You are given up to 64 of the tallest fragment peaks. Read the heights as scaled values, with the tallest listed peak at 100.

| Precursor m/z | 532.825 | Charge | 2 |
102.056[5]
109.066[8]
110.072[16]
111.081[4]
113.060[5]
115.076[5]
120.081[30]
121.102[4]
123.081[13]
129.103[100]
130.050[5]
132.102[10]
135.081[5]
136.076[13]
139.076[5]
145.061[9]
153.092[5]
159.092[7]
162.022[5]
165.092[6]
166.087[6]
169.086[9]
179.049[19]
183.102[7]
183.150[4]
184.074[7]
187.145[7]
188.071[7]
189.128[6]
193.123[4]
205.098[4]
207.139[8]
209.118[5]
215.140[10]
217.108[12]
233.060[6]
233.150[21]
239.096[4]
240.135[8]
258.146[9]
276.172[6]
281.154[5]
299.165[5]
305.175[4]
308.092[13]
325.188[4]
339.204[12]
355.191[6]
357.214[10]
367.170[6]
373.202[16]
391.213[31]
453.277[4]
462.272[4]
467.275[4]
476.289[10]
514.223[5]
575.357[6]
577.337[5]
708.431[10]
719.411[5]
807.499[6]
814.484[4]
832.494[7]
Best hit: (+42.01)-SKVSFKITL (very strong)
PTMs: acetylation on the N-terminus; Chemical formula: C50H85N11O14; Protein's organism: Mus musculus; Observed mass: 1063.635 Da; Order taken from the database: S4-K6
Assignments:
102.056[5] [a1]
109.066[8] [unknown]
110.072[16] [unknown]
111.081[4] [unknown]
113.060[5] [unknown]
115.076[5] [unknown]
120.081[30] [F immonium]
121.102[4] [unknown]
123.081[13] [unknown]
129.103[100] [unknown]
130.050[5] [b1]
132.102[10] [y1]
135.081[5] [unknown]
136.076[13] [unknown]
139.076[5] [unknown]
145.061[9] [unknown]
153.092[5] [unknown]
159.092[7] [unknown]
162.022[5] [unknown]
165.092[6] [unknown]
166.087[6] [unknown]
169.086[9] [unknown]
179.049[19] [unknown]
183.102[7] [unknown]
183.150[4] [unknown]
184.074[7] [unknown]
187.145[7] [unknown]
188.071[7] [unknown]
189.128[6] [unknown]
193.123[4] [unknown]
205.098[4] [unknown]
207.139[8] [unknown]
209.118[5] [unknown]
215.140[10] [y2-H2O]
217.108[12] [unknown]
233.060[6] [unknown]
233.150[21] [y2]
239.096[4] [unknown]
240.135[8] [b2-H2O]
258.146[9] [b2]
276.172[6] [unknown]
281.154[5] [unknown]
299.165[5] [unknown]
305.175[4] [unknown]
308.092[13] [unknown]
325.188[4] [unknown]
339.204[12] [b3-H2O]
355.191[6] [unknown]
357.214[10] [b3]
367.170[6] [unknown]
373.202[16] [unknown]
391.213[31] [unknown]
453.277[4] [unknown]
462.272[4] [KVSF internal]
467.275[4] [b8^2]
476.289[10] [SFKI internal]
514.223[5] [unknown]
575.357[6] [unknown]
577.337[5] [unknown]
708.431[10] [y6]
719.411[5] [b6]
807.499[6] [y7]
814.484[4] [b7-H2O]
832.494[7] [b7]

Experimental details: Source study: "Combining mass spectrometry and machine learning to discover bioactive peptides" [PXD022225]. The origin of the sample is Mus musculus. Heat-stabilized tissue extracted with 0.5% acetic acid or 6 M urea, 10 kDa MWCO filtration, C8 StageTips, no reduction/alkylation; nano-LC C18 160 min gradient on Q Exactive/QE HF, top6 HCD DDA. Sample details: material: brain; strain: C57BL/KS; genotype: Lepr db/+; health: lean control; time: age 15 weeks. The experiment did not involve protease digestion of the sample. The technique used to fragment the peptides was HCD.